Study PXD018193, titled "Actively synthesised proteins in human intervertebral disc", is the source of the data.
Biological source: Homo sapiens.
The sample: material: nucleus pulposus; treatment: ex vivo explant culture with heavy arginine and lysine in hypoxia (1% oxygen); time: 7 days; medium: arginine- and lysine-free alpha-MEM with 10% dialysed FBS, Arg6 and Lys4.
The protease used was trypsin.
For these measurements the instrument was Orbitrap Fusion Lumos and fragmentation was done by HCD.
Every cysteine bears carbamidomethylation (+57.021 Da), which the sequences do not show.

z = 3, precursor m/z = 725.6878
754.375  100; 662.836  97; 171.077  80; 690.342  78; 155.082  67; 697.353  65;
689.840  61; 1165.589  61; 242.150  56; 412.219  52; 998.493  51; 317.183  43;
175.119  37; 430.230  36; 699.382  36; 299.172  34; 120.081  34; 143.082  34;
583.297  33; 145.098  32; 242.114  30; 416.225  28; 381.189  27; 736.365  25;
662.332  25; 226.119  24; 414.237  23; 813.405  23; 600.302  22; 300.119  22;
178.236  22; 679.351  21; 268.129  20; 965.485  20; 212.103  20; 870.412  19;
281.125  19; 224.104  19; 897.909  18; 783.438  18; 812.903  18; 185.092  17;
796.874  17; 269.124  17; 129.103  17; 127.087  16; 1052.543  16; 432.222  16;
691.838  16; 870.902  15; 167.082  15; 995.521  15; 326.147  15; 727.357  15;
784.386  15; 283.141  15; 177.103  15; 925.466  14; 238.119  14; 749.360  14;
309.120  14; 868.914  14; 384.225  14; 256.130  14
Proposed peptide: GPNGPQGPTGFP(+15.99)GP(+15.99)KGPP(+15.99)GP(+15.99)P(+15.99)GK
Est. probability: 75%
Fragment ions:
| m/z | ion |
|---|---|
| 120.08 | immonium F |
| 127.09 | a2 |
| 129.10 | y1-H2O |
| 155.08 | b2 |
| 238.12 | internal GPT-H2O |
| 256.13 | internal GPT |
| 268.13 | internal GPP(+15.99) |
| 269.12 | b3 |
| 283.14 | internal GPQ |
| 299.17 | y3-H2O |
| 309.12 | b4-NH3 |
| 317.18 | y3 |
| 326.15 | b4 |
| 412.22 | y4-H2O |
| 430.23 | y4 |
| 583.30 | y12++ |
| 600.30 | y6 |
| 697.35 | y7 |
| 727.36 | y15-NH3++ |
| 754.38 | y8 |
| 784.39 | y16++ |
| 812.90 | y17++ |
| 813.41 | y17++ M+1 |
| 925.47 | y19++ |
| 995.52 | y10 |
| 1052.54 | y11 |
| 1165.59 | y12 |